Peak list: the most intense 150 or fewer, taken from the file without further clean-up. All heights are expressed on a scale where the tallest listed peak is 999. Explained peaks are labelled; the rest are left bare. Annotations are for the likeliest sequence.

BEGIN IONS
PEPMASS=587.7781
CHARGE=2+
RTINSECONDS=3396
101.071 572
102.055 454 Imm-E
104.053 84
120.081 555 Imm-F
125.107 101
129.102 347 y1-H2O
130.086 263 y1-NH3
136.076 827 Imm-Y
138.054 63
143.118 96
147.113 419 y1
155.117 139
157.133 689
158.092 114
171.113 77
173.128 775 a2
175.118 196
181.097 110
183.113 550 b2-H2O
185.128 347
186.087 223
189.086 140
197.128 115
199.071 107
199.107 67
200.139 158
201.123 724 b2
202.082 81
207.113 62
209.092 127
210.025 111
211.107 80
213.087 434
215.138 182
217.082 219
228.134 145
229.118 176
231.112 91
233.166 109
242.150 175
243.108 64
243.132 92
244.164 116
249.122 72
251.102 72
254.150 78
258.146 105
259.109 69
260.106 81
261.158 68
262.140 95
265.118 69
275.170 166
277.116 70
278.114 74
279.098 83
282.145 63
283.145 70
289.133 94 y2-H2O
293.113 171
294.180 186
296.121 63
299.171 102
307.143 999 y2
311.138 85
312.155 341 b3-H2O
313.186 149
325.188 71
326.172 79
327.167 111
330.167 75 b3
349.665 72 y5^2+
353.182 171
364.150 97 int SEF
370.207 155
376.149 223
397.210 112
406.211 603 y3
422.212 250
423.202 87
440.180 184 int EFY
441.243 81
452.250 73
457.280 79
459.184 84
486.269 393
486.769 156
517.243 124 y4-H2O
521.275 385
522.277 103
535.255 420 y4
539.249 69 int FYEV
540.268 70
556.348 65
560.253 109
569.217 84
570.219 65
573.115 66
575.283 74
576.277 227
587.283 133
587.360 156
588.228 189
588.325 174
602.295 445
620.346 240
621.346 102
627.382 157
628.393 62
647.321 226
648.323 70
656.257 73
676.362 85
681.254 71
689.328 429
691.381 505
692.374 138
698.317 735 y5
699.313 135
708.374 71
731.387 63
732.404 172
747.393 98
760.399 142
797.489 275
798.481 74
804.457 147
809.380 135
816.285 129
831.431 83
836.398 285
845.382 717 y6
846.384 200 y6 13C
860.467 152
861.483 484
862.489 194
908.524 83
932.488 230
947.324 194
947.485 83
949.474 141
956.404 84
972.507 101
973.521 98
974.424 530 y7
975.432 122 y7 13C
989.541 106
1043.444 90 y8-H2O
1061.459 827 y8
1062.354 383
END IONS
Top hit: LSEFYEVC(+57.02)K
P(correct): 99%
Runners-up: none in contention
Modified residues: carbamidomethylation on C8
Chemical formula: C53H79N11O17S
Calculated monoisotopic mass: 1173.5376 Da
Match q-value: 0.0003
Protein's organism: Marchantia polymorpha
Probably co-isolated: EPLFSPC(+57.02)TPK/2 at m/z 588.29, with y2 244.164, y5 602.295, y6 689.328, y7 836.398, y8 949.474

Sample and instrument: Taxonomy: Marchantia polymorpha. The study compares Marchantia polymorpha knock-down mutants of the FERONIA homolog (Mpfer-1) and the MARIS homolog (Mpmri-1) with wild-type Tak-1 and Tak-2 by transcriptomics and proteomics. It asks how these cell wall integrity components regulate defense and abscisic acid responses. Recorded for this sample: run type: fraction series; material: thallus with rhizoids; pooled conditions: Tak-1, Tak-2, Mpfer-1, Mpmri-1; extract: strong cation exchange fractionation; fraction: SCX fraction 5. The digestion used trypsin. Instrument: Q Exactive Plus (fragmentation by HCD).